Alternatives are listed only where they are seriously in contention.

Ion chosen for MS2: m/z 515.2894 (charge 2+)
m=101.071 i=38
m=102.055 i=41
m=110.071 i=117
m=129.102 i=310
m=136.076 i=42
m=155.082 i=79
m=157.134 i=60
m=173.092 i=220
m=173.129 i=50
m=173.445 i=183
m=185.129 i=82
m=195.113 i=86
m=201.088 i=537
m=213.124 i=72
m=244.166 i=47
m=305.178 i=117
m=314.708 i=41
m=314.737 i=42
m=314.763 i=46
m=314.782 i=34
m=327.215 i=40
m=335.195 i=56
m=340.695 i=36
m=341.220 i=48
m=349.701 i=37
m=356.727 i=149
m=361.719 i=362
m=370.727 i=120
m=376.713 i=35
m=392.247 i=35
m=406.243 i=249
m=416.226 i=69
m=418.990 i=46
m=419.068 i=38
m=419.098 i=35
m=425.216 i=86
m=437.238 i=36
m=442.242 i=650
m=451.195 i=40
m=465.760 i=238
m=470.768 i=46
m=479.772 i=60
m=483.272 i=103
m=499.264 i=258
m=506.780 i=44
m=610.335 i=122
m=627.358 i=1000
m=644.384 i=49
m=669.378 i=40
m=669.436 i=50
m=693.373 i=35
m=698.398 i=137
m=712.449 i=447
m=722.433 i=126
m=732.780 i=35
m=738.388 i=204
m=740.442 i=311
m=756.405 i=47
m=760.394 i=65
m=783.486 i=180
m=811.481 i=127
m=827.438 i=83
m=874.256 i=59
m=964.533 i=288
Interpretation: RAVDGKIAEA
Confidence: almost certain, 99%
Elemental formula: C43H76N14O15
Calculated mass: 1028.5615 Da
Matched intensity: 59%
Bond coverage: 8 of 9
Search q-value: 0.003
Species: Homo sapiens
Observed mass: 1028.564 Da
Ion assignments: {"Imm-E": 102.055, "internal IA-CO": 157.134, "internal IA": 185.129, "y2-H2O": 201.088, "b6-H2O++": 305.178, "b3": 327.215, "b7-H2O++": 361.719, "b7++": 370.727, "b8++": 406.243, "b4-NH3": 425.216, "y9++": 437.238, "b4": 442.242, "b9++": 470.768, "b5": 499.264, "parent-NH3++": 506.780, "b6-NH3": 610.335, "b6": 627.358, "a7": 712.449, "b7-H2O": 722.433, "b7": 740.442, "a8": 783.486, "b8": 811.481}

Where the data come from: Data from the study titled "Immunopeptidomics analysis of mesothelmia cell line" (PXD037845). Organism of origin: Homo sapiens. Measurement was carried out with no protease digestion. Measurements were performed with Orbitrap Fusion as the instrument.